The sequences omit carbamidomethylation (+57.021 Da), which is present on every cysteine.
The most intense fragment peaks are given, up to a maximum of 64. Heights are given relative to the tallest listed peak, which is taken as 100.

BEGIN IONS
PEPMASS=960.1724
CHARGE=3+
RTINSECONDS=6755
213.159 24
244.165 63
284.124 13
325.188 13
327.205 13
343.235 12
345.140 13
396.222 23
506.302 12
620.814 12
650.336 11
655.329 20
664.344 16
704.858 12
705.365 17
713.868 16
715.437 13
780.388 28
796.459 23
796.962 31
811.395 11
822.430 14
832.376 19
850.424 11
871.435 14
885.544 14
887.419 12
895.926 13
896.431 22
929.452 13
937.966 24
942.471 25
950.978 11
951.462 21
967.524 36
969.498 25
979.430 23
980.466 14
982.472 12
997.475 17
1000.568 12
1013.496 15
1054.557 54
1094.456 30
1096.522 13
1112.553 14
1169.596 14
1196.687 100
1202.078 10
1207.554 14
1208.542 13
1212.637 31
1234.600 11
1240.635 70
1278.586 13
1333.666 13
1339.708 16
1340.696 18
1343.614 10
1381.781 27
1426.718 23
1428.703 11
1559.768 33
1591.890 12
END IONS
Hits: {"VIPPTDNKFAALNSAVWSGGSFIYVPK": "fairly confident, 90%"}
Chemical formula: C136H204N32O37
Calculated monoisotopic mass: 2877.5065 Da
Mass error: -3.9 ppm
Backbone bonds with an ion: 8 of 26
Protein's organism: Bacillus atrophaeus
Residues whose order the peaks leave open: V1-I2, P3-A15, G19-I23, P26-K27
Ion assignments:
213.159  b2
244.165  y2
343.235  y3
506.302  y4
620.814  y11^2
967.524  y9
1054.557  y10
1240.635  y11
1333.666  y25^2
1339.708  y12
Likely also present: IVNPLGQPVDGLGPILTSK, 2+, precursor 959.55. Ions: b3 327.205, y7 715.437, y9 885.544, y10 1000.568, y12 1196.687

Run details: Sample from Bacillus atrophaeus ATCC 9372. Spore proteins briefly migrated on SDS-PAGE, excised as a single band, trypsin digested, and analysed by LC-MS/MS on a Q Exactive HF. Recorded for this sample: strain: ATCC 9372; material: spores; extract: SDS-PAGE single band, trypsin digest. The proteins underwent trypsin digestion. The instrument was Q Exactive HF.